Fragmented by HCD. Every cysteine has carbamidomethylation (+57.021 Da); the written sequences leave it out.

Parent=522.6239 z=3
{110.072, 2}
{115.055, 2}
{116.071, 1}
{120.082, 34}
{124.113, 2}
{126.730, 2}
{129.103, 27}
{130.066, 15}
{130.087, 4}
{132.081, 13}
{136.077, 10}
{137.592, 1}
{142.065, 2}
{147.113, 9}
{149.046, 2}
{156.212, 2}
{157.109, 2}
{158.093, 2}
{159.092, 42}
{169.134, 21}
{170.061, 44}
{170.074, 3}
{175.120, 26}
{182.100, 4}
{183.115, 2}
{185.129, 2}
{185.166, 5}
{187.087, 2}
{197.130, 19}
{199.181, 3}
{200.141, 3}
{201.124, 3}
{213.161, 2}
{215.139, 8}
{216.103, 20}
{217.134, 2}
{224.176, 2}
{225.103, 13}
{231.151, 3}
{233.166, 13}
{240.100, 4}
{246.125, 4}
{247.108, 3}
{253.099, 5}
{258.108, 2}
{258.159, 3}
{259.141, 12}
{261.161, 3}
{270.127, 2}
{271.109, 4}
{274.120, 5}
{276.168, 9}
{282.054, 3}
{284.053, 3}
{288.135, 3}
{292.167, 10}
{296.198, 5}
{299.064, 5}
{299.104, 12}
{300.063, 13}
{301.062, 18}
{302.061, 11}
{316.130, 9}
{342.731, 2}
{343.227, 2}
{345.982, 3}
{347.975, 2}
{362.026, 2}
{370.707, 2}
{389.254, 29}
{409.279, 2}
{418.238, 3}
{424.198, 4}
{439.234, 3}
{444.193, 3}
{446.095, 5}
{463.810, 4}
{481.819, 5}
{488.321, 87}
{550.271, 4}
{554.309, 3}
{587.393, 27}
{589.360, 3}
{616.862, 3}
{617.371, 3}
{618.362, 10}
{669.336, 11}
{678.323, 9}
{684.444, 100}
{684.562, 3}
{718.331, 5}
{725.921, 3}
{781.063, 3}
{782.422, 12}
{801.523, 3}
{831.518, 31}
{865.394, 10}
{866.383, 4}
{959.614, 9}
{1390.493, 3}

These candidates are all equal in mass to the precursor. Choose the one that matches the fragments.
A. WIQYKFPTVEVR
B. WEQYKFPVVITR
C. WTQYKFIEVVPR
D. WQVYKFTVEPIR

B = WEQYKFPVVITR.

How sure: firm
What each peak is: 120.082 -> Imm-F, 136.077 -> Imm-Y, 157.109 -> y1-H2O, 158.093 -> y1-NH3, 159.092 -> Imm-W, 169.134 -> internal-PV-CO, 175.120 -> y1, 185.166 -> internal-VI-CO, 197.130 -> internal-PV, 213.161 -> internal-VI, 215.139 -> internal-IT, 258.159 -> y2-H2O, 259.141 -> y2-NH3, 276.168 -> y2, 288.135 -> a2, 292.167 -> internal-YK, 296.198 -> internal-PVV, 316.130 -> b2, 342.731 -> y6²⁺, 389.254 -> y3, 439.234 -> internal-YKF, 444.193 -> b3, 488.321 -> y4, 587.393 -> y5, 616.862 -> y10-H2O²⁺, 684.444 -> y6, 718.331 -> b5-NH3, 831.518 -> y7, 865.394 -> b6-NH3, 959.614 -> y8